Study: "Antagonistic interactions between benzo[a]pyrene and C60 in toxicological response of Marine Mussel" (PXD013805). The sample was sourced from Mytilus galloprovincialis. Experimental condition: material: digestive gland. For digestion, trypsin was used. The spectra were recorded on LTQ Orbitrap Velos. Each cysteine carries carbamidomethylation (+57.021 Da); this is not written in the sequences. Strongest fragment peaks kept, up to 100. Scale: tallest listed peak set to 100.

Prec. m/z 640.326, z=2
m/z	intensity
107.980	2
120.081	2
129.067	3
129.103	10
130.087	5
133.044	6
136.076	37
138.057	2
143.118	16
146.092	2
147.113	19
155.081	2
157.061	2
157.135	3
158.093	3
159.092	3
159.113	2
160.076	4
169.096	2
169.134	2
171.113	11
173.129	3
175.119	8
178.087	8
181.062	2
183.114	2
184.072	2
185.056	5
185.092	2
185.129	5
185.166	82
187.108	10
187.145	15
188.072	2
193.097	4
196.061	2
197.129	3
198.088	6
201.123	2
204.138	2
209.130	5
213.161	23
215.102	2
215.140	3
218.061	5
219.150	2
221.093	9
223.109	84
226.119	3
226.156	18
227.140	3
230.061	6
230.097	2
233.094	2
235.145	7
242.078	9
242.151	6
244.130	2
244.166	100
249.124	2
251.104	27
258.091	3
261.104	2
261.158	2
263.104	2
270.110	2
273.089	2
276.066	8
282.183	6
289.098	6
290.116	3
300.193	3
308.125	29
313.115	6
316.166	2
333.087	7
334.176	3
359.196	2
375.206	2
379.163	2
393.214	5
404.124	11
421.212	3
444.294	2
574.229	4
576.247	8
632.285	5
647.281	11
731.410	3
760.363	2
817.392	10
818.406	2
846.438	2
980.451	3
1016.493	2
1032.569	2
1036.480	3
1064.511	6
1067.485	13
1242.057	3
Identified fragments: 244.166 = y2 | 223.109 = int. SY-CO | 185.166 = a2 | 136.076 = Imm-Y | 308.125 = int. SYG | 251.104 = int. SY | 213.161 = b2 | 147.113 = y1 | 226.156 = y2-H2O | 143.118 = int. GI-CO | 1067.485 = y10 | 171.113 = int. GI | 647.281 = y6 | 404.124 = int. AGCD | 817.392 = y8 | 187.108 = int. VS | 129.103 = y1-H2O | 221.093 = int. YG | 576.247 = y5 | 276.066 = int. CD | 333.087 = int. GCD | 282.183 = b3-H2O | 289.098 = int. AGC | 133.044 = Imm-C(cam) | 242.151 = int. GIA | 130.087 = y1-NH3 | 218.061 = int. GC | 185.129 = int. IA | 193.097 = int. YG-CO | 300.193 = b3 | 980.451 = y9 | 227.140 = y2-NH3 | 290.116 = int. SYG-H2O | 334.176 = int. YGI | 421.212 = int. SYGI | 1036.480 = b10 | 157.135 = int. IA-CO | 129.067 = int. AG | 359.196 = y3 | 233.094 = int. SY-H2O | 169.096 = int. VS-H2O | 159.113 = int. VS-CO | 760.363 = y7
Shortlist:
#1 LVSYGIAGCDPK - 0.99
PTMs: only the fixed ones | Calculated mass: 1278.6278 Da | Cleavages seen: 9 of 11